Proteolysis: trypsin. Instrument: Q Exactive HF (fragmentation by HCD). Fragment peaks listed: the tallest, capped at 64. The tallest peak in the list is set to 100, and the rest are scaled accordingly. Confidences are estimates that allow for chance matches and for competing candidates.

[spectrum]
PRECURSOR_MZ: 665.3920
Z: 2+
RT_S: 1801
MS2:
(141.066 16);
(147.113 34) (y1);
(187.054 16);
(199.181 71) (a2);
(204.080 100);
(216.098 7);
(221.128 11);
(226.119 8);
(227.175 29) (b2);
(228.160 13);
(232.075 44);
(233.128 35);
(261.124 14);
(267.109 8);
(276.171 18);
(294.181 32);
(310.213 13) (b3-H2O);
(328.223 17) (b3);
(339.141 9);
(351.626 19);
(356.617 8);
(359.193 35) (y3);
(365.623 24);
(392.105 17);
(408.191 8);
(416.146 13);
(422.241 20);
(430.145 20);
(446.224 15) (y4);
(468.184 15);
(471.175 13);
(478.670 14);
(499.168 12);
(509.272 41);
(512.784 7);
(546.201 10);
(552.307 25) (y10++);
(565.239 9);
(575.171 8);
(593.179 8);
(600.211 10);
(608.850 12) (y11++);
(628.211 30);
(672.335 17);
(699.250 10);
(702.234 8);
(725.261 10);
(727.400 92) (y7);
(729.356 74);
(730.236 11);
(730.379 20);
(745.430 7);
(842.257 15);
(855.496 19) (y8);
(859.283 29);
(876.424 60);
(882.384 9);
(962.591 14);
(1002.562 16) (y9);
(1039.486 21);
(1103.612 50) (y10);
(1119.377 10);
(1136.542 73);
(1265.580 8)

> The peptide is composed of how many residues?
Residue count: 12.

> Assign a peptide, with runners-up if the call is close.
LITFKPALSPDK
Probability correct: 0.99
Likely also present: C(cam)AC(cam)SNHEPYFGYSGAFK/3 at m/z 665.61, with 232.075 is b2, 294.181 is y2, 392.105 is b3, 422.241 is y4, 509.272 is y5, 593.179 is b5, 672.335 is y6, 729.356 is y7, 730.236 is b6, 859.283 is b7, 876.424 is y8, 1039.486 is y9, 1136.542 is y10, 1265.580 is y11